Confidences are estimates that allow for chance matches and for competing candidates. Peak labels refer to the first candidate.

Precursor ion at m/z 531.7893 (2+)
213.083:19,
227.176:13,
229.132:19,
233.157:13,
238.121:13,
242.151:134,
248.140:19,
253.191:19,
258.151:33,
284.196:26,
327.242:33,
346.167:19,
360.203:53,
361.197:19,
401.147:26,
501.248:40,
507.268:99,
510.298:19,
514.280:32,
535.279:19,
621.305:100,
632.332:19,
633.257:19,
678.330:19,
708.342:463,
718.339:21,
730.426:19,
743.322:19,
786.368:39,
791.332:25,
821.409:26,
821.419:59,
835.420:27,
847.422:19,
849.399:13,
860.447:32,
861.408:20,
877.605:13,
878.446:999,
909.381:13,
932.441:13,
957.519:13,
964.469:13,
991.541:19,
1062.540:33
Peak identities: 360.203 y3 +NAR | 507.268 y4 +F | 621.305 y5 +N | 708.342 y6 +S | 821.419 y7 +L | 878.446 y8 +G | 991.541 y9 +I | 242.151 b3 +AIG | 229.132 y2-NH3 | 346.167 y6-NH3^2 | 860.447 y8-H2O | 861.408 y8-NH3 | 284.196 int. IGL
Sequences that fit:
- AIGLSNFNAR: confident
Mods: none | Calculated mass: 1061.5618 Da | Precursor mass error: +2.1 ppm | Share of listed intensity explained: 75% | Order not shown by the fragments: N8-R10

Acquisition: In terms of species, the sample is from Oncorhynchus mykiss. Recorded for this sample: material: posterior intestinal mucosa; treatment: Yersinia ruckeri biotype 1 (CSF007-82) bath exposure; time: 3 days post exposure; extract: FASP tryptic digest. Protein cleavage by trypsin. What were the spectra measured on? TripleTOF 5600.